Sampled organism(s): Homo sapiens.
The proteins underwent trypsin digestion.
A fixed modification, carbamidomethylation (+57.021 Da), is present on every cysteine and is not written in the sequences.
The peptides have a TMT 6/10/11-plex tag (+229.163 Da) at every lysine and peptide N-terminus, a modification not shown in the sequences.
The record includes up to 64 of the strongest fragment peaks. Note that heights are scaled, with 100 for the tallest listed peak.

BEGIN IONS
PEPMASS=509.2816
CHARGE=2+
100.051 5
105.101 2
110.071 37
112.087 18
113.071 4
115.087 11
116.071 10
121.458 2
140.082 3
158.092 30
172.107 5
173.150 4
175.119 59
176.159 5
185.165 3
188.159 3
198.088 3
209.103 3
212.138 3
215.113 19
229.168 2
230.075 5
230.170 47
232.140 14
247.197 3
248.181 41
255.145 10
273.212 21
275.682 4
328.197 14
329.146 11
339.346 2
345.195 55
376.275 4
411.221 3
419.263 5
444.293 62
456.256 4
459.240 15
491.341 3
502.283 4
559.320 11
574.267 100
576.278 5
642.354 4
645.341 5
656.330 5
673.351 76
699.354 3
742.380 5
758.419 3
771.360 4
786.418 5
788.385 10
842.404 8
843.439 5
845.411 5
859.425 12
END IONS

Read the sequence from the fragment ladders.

At charge 2+, a precursor m/z of 509.2816 gives a neutral mass of 1016.549 Da.

The y-ion series, read from the C-terminus, with a start of 19.018 (water plus a proton):
y1 175.119: +156.101 = R
y2 232.140: +57.021 = G
y4 444.293: +212.153 = a gap that may be L/I + V (this step gives no order)
y5 559.320: +115.027 = D
From the final y ion to the whole peptide (MH+): 458.24 = a gap that may be D + N, after taking off the terminal +229.16 (this step gives no order)

For the b series, read from the N-terminus and start from a proton (1.007):
b1 345.195: +344.188 = perhaps D, after taking off the terminal +229.16
b2 459.240: +114.045 = N
b3 574.267: +115.027 = D
b5 786.418: +212.151 = a gap that may be L/I + V (this step gives no order)
b6 843.439: +57.021 = G
From the last b ion to the whole peptide (MH+ - H2O): 156.11 = R

So far the sequence reads <gap 344.188>ND<gap 212.151>GR, with masses in place of the unread parts.

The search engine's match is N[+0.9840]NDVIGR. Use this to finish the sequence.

Gap 344.188 -> [+229.1629]-N[+0.9840] (344.190)
Gap 212.151 -> VI (212.152)
Its calculated mass is 1016.545 Da, and the precursor gives 1016.549.

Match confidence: highly likely
Explained peaks: 574.267: b3 | 444.293: y4 | 175.119: y1 | 345.195: b1 | 230.170: tag ion | 158.092: y1-NH3 | 215.113: y2-NH3 | 112.087: imm R-NH3 | 459.240: b2 | 328.197: y3-NH3 | 232.140: y2 | 329.146: int. NDV | 559.320: y5 | 230.075: int. ND | 786.418: b5 | 656.330: y6-NH3 | 843.439: b6 | 758.419: a5